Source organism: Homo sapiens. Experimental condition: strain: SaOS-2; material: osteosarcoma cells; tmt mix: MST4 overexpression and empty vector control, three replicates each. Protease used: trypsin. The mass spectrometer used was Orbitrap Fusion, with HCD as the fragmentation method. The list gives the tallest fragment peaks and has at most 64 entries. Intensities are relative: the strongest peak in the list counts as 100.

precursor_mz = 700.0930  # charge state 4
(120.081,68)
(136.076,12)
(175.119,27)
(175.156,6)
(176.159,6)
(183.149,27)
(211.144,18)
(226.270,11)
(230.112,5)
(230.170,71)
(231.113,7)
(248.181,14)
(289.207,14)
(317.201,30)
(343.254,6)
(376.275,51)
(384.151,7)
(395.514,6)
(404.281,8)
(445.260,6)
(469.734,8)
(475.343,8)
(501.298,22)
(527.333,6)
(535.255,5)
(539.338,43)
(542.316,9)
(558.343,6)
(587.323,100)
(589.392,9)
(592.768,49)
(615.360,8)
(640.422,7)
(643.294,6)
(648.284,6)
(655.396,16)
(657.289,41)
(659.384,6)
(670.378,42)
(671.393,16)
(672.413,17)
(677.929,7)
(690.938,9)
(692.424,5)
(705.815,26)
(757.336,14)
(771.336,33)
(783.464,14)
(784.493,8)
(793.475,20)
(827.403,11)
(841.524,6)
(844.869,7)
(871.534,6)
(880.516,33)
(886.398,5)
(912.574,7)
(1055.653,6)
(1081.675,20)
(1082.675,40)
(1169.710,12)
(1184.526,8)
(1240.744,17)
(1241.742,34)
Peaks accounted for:
376.275 y1+ +K(tmt)
539.338 y2+ +Y
670.378 y3+ +M
783.464 y4+ +L
880.516 y5+ +P
501.298 b2+ +(tmt)-RN(deam)
469.734 b6++
535.255 b7++ +M
1184.526 b8+ +D
592.768 b8++
395.514 b8+++
657.289 b9++ +E
705.815 b10++ +P
771.336 b11++ +M
844.869 b12++ +F
648.284 b9-H2O++
183.149 internal-PL-CO
211.144 internal-PL
230.112 internal-TQ
120.081 Imm-F
136.076 Imm-Y
230.170 tag ion
Top candidate: (tmt)-RN(deam)GHNEMDEPMFTQPLMYK(tmt) [strong, 95%]
Theoretical neutral mass: 2796.3439 Da
Precursor mass error: -0.4 ppm
Backbone bonds with an ion: 13 of 18
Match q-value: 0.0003
Source protein: 2-oxoglutarate dehydrogenase complex component E1 (OGDH, Q02218)
Location: 510-528
Residues the ladder does not order: R1-N2, G3-E6, T13-Q14